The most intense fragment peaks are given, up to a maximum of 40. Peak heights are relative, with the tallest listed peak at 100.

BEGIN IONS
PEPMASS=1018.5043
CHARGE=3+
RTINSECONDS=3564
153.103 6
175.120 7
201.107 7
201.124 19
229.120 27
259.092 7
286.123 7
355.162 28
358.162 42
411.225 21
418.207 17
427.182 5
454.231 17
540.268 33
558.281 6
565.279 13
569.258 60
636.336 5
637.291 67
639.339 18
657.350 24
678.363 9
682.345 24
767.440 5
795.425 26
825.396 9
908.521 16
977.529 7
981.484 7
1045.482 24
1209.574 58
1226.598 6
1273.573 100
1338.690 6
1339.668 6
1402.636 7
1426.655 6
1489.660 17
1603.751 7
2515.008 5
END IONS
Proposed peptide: VEEVSLPEQVDIIISEPMGYM[Oxidation]LFNER [firm]
Elemental formula: C135H213N31O45S2
Calculated mass: 3052.4773 Da
Share of listed intensity explained: 79%
Bond coverage: 13 of 25
Protein match: Histone-arginine methyltransferase CARM1 (CARM1, Q86X55)
Position in protein: 242-267
Protein's organism: Homo sapiens
Peak identities:
- y1+, 175.120
- a2+, 201.124
- b2+, 229.120
- internal EE, 259.092
- internal PMG, 286.123
- internal PEQ, 355.162
- b3+, 358.162
- y3+, 418.207
- internal PEQV, 454.231
- y4+, 565.279
- internal PEQVD, 569.258
- y10++, 637.291
- b6-H2O+, 639.339
- b6+, 657.350
- y5+, 678.363
- internal PEQVDI, 682.345
- y6+, 825.396
- y8-CH4SO+, 981.484
- y8+, 1045.482
- y10-CH4SO+, 1209.574
- y10+, 1273.573
- b12+, 1338.690
- y23-H2O++, 1339.668
- y11+, 1402.636
- y12+, 1489.660

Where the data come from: Sample species: Homo sapiens. The protease used was trypsin. Fragmentation type: HCD.